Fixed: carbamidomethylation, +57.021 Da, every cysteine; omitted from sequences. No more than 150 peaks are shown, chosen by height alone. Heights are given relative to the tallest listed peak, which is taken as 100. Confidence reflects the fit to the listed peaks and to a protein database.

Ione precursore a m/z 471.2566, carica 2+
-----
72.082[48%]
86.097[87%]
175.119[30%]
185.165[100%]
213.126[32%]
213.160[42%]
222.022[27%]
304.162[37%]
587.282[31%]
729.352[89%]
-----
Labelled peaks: [(175.119, "y1"), (304.162, "y2"), (587.282, "y5"), (729.352, "y7"), (213.160, "b2"), (185.165, "a2"), (72.082, "imm(V)"), (86.097, "imm(L/I)")]
Assignment: VIAAPADER
Probability correct: 99%
Mods: none | Molecular formula: C40H68N12O14 | Theoretical neutral mass: 940.4978 Da | Precursor mass error: +0.9 ppm | Share of listed intensity explained: 89% | Backbone bonds with an ion: 4 of 8 | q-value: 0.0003

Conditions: Source organism: Microbacterium sp. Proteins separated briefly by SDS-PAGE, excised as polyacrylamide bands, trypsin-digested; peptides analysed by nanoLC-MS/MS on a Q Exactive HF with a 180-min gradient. The sample: strain: Viu2A. Digested with trypsin. Instrument of acquisition: Q Exactive HF.